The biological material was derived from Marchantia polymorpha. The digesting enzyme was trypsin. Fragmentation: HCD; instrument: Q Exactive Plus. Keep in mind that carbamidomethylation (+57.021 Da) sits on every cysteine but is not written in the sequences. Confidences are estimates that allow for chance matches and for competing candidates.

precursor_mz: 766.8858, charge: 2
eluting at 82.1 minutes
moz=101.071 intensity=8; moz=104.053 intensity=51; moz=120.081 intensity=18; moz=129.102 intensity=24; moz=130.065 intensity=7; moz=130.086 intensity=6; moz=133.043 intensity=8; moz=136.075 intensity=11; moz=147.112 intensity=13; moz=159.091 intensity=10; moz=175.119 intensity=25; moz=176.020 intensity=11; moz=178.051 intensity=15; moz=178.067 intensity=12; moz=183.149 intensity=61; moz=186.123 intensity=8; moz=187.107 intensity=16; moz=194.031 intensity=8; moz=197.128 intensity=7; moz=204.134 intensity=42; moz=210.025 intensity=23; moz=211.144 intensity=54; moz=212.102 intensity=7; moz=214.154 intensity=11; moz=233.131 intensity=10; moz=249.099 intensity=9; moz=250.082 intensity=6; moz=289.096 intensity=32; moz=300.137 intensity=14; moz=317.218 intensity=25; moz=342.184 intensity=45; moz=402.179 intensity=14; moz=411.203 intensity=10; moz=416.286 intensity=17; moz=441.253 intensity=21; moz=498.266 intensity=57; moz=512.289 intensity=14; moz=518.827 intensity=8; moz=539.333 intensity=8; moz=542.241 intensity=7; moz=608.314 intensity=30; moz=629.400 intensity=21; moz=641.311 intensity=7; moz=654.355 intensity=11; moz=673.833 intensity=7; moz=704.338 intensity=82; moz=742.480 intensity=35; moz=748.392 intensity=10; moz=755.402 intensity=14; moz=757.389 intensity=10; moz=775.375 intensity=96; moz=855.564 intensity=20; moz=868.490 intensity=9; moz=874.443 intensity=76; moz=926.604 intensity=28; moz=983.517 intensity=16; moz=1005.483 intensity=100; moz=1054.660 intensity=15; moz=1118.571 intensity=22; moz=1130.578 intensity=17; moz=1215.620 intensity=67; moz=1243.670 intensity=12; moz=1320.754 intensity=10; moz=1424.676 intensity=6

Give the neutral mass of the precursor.
1531.757 Da, i.e. (m/z − 1.00728) × 2.

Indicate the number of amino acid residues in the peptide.
The peptide has 14 residues.

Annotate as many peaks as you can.
* 175.119 = y1 +R
* 704.338 = y6
* 775.375 = y7 +A
* 874.443 = y8 +V
* 1005.483 = y9 +M
* 1118.571 = y10 +I
* 1215.620 = y11 +P
* 608.314 = y11²⁺
* 673.833 = y12²⁺ +M
* 187.107 = b2 +VS
* 300.137 = b3-H2O
* 641.311 = b6-H2O
* 183.149 = internal PI-CO
* 211.144 = internal PI
* 342.184 = internal MPI
* 441.253 = internal PIMV
* 512.289 = internal PIMVA
* 104.053 = immonium M

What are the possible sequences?
VSMPIMVAPTAMQ[Deamidated]R, fairly high, 90%

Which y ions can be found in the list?
y1, y6, y7, y8, y9, y10, y11 and y12.

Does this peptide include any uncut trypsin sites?
None were missed.

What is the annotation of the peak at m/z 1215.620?
m/z 1215.620 is due to y11, that is, the last 11 residues (PIMVAPTAMQR), charge 1+.

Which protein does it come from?
(S)-2-hydroxy-acid oxidase (Mp_1g01210, A0AAF6AK88), residues 74 to 87; the same sequence is also encoded elsewhere (other genes: 1).